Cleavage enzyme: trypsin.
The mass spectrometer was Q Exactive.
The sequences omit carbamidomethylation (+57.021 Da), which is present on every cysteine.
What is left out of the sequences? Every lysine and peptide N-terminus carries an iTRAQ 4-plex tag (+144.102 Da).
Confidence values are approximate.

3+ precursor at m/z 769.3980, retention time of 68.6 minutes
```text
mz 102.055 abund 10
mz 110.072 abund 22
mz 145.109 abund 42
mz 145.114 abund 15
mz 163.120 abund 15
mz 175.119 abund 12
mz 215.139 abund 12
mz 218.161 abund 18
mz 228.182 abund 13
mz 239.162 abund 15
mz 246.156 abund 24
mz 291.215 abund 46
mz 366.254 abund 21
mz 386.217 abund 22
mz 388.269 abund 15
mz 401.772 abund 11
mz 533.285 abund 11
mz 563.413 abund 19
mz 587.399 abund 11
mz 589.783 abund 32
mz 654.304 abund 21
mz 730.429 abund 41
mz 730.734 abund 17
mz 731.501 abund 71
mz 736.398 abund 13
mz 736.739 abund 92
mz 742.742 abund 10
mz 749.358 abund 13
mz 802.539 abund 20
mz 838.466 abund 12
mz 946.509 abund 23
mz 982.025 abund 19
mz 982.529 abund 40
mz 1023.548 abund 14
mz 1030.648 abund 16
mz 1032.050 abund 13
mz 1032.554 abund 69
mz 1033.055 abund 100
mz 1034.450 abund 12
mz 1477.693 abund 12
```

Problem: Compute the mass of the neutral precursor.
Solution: 2305.172 Da, found by subtracting 1.00728 from the m/z and multiplying the difference by 3.

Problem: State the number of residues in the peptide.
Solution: It has 17 residues.

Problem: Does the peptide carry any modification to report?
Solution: Yep: phosphorylation on S3.

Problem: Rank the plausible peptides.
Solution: TAS(ph)FSESRADEVAPAKK (almost certain, 98%)

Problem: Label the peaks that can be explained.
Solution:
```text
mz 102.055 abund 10 immonium E
mz 110.072 abund 22 ?
mz 145.109 abund 42 whole tag
mz 145.114 abund 15 ?
mz 163.120 abund 15 ?
mz 175.119 abund 12 ?
mz 215.139 abund 12 ?
mz 218.161 abund 18 a1
mz 228.182 abund 13 ?
mz 239.162 abund 15 ?
mz 246.156 abund 24 b1
mz 291.215 abund 46 y1
mz 366.254 abund 21 y4^2
mz 386.217 abund 22 b3-98
mz 388.269 abund 15 ?
mz 401.772 abund 11 y5^2
mz 533.285 abund 11 b4-98
mz 563.413 abund 19 y2
mz 587.399 abund 11 ?
mz 589.783 abund 32 b10-98^2
mz 654.304 abund 21 b11-98^2
mz 730.429 abund 41 y11^2
mz 730.734 abund 17 ?
mz 731.501 abund 71 y4
mz 736.398 abund 13 ?
mz 736.739 abund 92 parent-98^3
mz 742.742 abund 10 ?
mz 749.358 abund 13 b6-98
mz 802.539 abund 20 y5
mz 838.466 abund 12 y13^2
mz 946.509 abund 23 y15-98^2
mz 982.025 abund 19 y16-98^2
mz 982.529 abund 40 y16-98^2 iso1
mz 1023.548 abund 14 ?
mz 1030.648 abund 16 y7
mz 1032.050 abund 13 ?
mz 1032.554 abund 69 ?
mz 1033.055 abund 100 ?
mz 1034.450 abund 12 ?
mz 1477.693 abund 12 b13-98
```

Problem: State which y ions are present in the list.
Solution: y1, y2, y4, y5, y7, y11 and y13.

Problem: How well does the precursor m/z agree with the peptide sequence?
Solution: The deviation from the calculated m/z of 769.3966 is +1.8 ppm.

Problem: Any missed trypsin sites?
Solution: Missed sites: 2, after R8 and K16.